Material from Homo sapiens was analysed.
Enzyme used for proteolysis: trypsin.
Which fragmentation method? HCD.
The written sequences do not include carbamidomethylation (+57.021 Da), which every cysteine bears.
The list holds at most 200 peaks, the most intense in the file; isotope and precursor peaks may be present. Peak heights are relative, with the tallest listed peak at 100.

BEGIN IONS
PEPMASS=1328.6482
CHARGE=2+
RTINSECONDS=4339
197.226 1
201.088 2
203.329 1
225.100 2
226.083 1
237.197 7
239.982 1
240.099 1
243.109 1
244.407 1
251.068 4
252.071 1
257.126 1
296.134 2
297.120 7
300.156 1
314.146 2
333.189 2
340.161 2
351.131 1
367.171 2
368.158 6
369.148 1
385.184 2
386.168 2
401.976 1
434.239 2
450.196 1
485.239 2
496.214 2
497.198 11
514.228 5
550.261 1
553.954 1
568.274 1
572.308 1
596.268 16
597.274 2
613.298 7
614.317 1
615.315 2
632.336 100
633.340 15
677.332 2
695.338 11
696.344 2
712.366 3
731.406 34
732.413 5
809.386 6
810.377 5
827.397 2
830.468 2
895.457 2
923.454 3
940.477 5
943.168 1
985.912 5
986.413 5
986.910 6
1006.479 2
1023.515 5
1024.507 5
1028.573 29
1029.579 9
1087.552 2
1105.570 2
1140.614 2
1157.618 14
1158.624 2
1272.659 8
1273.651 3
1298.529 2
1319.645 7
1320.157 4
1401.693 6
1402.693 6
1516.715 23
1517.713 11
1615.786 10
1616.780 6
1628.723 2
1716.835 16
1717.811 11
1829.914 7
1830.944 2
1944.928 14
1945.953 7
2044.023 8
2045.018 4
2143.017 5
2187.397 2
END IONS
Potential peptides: {"QNAAEVVDLTVDEDEPTVVPTTSAR": "near certain"}
Mods: none
Molecular formula: C111H182N30O45
Theoretical neutral mass: 2655.2875 Da
Intensity explained: 84%
Cleavages seen: 19 of 24
Taxon: Homo sapiens
Neutral mass: 2655.282 Da
Stretches of unproven order: Q1-N2, P16-T17, P20-T21, S23-R25
Fragment assignments:
333.189	y3
434.239	y4
632.336	y6
731.406	y7
830.468	y8
1028.573	y10
1157.618	y11
1272.659	y12
1401.693	y13
1516.715	y14
1615.786	y15
1716.835	y16
1829.914	y17
1944.928	y18
2044.023	y19
243.109	b2
314.146	b3
385.184	b4
514.228	b5
613.298	b6
712.366	b7
827.397	b8
940.477	b9
1628.723	b15
614.317	y6-H2O
615.315	y6-NH3
225.100	b2-H2O
226.083	b2-NH3
296.134	b3-H2O
297.120	b3-NH3
367.171	b4-H2O
368.158	b4-NH3
496.214	b5-H2O
497.198	b5-NH3
596.268	b6-NH3
695.338	b7-NH3
809.386	b8-H2O
810.377	b8-NH3
923.454	b9-NH3
1023.515	b10-H2O
1319.645	p-H2O^2
201.088	int. AE
257.126	int. NAA
300.156	int. AEV
386.168	int. NAAE
597.274	b6-NH3 M+1
633.340	y6 M+1
696.344	b7-NH3 M+1
732.413	y7 M+1
1029.579	y10 M+1
1158.624	y11 M+1
1273.651	y12 M+1
1320.157	p-H2O^2 M+1
1402.693	y13 M+1
1517.713	y14 M+1
1616.780	y15 M+1
2045.018	y19 M+1